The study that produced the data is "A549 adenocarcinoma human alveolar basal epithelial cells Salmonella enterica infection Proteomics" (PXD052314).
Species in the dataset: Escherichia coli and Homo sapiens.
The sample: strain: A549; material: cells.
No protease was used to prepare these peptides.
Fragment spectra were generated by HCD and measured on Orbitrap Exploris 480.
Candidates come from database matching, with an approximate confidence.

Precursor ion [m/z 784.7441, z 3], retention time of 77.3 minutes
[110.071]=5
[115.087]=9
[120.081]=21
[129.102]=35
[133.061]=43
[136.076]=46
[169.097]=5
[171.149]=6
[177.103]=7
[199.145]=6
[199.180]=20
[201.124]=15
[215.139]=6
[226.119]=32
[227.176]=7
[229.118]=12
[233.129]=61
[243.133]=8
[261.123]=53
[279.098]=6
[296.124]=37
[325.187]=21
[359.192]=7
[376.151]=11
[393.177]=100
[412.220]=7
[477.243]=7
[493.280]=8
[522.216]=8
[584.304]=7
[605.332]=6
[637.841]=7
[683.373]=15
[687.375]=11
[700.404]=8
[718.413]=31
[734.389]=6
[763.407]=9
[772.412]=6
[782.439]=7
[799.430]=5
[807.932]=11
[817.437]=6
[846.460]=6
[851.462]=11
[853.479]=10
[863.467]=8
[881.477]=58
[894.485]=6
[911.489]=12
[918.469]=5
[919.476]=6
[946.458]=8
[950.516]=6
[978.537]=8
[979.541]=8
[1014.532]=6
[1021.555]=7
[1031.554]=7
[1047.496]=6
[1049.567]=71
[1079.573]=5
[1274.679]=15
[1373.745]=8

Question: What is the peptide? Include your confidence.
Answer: KLEFSIYPAPQVSTAVVEPYN
Match confidence: very strong

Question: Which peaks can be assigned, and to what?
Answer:
393.177  y3
1049.567  b9
233.129  internal YP-CO
881.477  b7
261.123  internal YP
136.076  imm(Y)
133.061  y1
296.124  y2
226.119  internal PQ
718.413  b6
325.187  internal PQV
120.081  imm(F)
201.124  internal SI
1274.679  b11
229.118  internal VE
376.151  y3-NH3
807.932  b15-H2O++
687.375  b12++
853.479  a7
493.280  internal PAPQV
863.467  b7-H2O
979.541  b8 M+1
978.537  b8
522.216  y4
243.133  internal LE
700.404  b6-H2O
1373.745  b12
637.841  b11++
1031.554  b9-H2O
584.304  internal PQVSTA
412.220  internal PQVS
359.192  internal VSTA
605.332  b5
279.098  y2-NH3
215.139  internal LE-CO
171.149  internal VV-CO
772.412  b14-H2O++
199.145  internal VV
169.097  internal PA

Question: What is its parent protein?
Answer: Tubulin alpha-1A chain (TUBA1A, Q71U36, Homo sapiens), residues 166 to 186 (other genes whose proteins hold it: 3).

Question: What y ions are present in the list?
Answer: y1, y2, y3 and y4.

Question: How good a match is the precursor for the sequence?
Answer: Theoretical m/z 784.7422; mass error +2.4 ppm.

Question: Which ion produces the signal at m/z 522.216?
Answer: Peak at m/z 522.216, assigned y4: the last 4 residues (EPYN), charge 1+.